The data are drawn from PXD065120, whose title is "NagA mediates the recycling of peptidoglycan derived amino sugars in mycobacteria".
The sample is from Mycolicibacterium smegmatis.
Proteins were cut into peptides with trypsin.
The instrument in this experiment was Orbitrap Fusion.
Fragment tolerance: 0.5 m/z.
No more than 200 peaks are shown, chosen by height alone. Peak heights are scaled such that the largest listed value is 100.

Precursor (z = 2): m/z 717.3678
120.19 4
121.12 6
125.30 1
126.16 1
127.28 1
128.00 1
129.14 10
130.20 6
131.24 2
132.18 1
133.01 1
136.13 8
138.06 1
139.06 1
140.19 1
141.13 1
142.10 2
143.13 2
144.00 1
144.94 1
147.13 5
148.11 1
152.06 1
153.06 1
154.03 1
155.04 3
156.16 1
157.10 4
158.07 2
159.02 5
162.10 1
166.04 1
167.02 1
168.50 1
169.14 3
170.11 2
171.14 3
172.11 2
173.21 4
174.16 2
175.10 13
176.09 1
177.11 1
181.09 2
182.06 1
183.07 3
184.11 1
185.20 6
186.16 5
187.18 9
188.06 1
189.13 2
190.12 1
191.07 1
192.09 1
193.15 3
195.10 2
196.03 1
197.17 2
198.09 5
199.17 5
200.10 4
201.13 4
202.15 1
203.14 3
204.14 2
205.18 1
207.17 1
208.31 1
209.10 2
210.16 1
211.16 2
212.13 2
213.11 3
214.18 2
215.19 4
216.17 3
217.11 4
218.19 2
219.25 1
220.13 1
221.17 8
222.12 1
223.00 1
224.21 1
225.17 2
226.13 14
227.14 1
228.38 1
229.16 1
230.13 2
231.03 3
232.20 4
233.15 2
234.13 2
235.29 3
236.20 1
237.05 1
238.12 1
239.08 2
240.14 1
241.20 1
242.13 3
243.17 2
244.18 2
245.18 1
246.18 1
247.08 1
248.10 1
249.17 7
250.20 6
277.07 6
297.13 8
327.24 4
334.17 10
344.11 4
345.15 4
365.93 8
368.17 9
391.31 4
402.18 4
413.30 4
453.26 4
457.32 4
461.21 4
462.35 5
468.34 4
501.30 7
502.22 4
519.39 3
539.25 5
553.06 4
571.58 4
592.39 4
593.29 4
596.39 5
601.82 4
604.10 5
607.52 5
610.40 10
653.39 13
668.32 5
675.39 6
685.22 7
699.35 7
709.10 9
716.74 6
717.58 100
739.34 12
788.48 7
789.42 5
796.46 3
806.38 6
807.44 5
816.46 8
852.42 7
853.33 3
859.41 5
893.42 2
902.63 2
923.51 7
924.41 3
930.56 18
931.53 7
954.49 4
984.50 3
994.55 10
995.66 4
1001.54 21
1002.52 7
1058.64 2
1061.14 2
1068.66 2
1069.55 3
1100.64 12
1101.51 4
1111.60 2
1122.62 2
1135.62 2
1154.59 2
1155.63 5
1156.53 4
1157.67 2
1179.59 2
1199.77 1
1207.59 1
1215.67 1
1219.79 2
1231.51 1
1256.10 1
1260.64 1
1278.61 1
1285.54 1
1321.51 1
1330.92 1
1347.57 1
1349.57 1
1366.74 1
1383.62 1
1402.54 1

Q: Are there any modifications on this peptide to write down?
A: No, there is none to report.

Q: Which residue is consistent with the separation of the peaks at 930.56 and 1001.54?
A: The match is alanine (A): gap 70.98, residue mass 71.04.

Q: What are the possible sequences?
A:
1. YGIVANYGGHGIGR (0.99)

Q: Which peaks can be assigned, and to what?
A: 175.10 y1, 193.15 a2, 203.14 b2-H2O, 215.19 y2-NH3, 221.17 b2, 232.20 y2, 334.17 b3, 345.15 y3, 402.18 y4, 501.30 y10²⁺, 539.25 y5, 596.39 y6, 607.52 y12²⁺, 653.39 y7, 816.46 y8, 930.56 y9, 931.53 y9 13C, 984.50 y10-NH3, 1001.54 y10, 1002.52 y10 13C, 1100.64 y11, 1101.51 y11 13C

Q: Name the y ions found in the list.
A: y1, y2, y3, y4, y5, y6, y7, y8, y9, y10, y11 and y12.

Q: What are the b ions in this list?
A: b2 and b3.

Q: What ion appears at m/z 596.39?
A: The peak at m/z 596.39 comes from y6, that is, the last 6 residues (GHGIGR), charge 1+.